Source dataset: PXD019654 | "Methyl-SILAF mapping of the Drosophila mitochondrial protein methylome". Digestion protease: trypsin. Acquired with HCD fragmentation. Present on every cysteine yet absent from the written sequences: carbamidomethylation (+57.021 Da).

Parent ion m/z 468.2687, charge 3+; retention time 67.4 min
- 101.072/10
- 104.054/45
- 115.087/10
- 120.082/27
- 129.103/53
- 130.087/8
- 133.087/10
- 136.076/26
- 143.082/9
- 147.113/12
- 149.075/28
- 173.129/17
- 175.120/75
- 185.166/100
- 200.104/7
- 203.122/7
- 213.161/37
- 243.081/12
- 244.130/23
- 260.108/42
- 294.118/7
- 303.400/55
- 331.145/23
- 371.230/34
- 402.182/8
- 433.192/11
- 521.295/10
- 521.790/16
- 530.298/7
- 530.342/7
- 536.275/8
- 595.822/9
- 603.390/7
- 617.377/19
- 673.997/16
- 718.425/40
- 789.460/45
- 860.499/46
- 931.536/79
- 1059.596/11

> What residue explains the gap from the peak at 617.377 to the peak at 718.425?
Peak-to-peak difference 101.048; matches threonine (T), residue mass 101.048.

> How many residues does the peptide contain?
Number of residues: 13.

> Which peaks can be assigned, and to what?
[(175.120, "y1"), (530.342, "y4"), (617.377, "y5"), (718.425, "y6"), (789.460, "y7"), (860.499, "y8"), (931.536, "y9"), (1059.596, "y10"), (530.298, "y10^2"), (595.822, "y11^2"), (213.161, "b2"), (521.295, "y10-18^2"), (521.790, "y10-17^2"), (185.166, "a2"), (115.087, "int AA-28"), (143.082, "int AA"), (200.104, "int QA"), (244.130, "int AAT"), (260.108, "int MQ"), (331.145, "int MQA"), (402.182, "int MQAA"), (101.072, "immonium Q"), (104.054, "immonium M")]

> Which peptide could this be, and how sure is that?
IVMQAAATSNLKR (99%)

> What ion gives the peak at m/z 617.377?
m/z 617.377 represents y5, namely the last 5 residues (SNLKR), charge 1+.